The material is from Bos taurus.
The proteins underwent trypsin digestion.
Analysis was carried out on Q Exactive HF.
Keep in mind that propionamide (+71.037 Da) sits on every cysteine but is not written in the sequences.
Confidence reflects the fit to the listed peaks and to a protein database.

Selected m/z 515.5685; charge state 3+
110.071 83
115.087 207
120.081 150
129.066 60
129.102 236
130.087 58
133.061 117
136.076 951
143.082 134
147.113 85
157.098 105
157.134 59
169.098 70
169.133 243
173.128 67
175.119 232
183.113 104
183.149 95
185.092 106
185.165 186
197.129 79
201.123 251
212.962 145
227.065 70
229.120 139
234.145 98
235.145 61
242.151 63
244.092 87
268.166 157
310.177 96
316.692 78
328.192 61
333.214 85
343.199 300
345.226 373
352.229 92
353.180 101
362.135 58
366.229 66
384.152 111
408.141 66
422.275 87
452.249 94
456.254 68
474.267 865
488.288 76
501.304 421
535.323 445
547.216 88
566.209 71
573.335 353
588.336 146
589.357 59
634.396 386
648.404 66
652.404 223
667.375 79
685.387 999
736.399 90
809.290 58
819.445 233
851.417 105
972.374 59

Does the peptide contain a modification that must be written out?
No, none.

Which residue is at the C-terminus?
Arginine [R].

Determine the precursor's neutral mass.
(m/z − 1.00728) × 3 = 1543.684 Da.

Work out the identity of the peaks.
| m/z | ion |
|---|---|
| 175.119 | y1 +R |
| 345.226 | y3 +GL |
| 474.267 | y4 +E |
| 573.335 | y5 +V |
| 736.399 | y6 +Y |
| 851.417 | y7 +D |
| 244.092 | b2 +DQ |
| 809.290 | b7 |
| 972.374 | b8 +Y |
| 328.192 | y3-NH3 |
| 456.254 | y4-H2O |
| 229.120 | y4-NH3++ |
| 227.065 | b2-NH3 |
| 384.152 | b4-H2O |
| 547.216 | b5-H2O |
| 408.141 | int(YED) |
| 136.076 | immonium Y |

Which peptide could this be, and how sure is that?
* DQGTYEDYVEGLR (firm)
Likely co-fragmented peptide: EVVKPVPIPSPAVSK, 3+, precursor 516.31. Ions: y1 147.113, y2 234.145, y3 333.214, y5 501.304, y6 588.336, b6 652.404, y7 685.387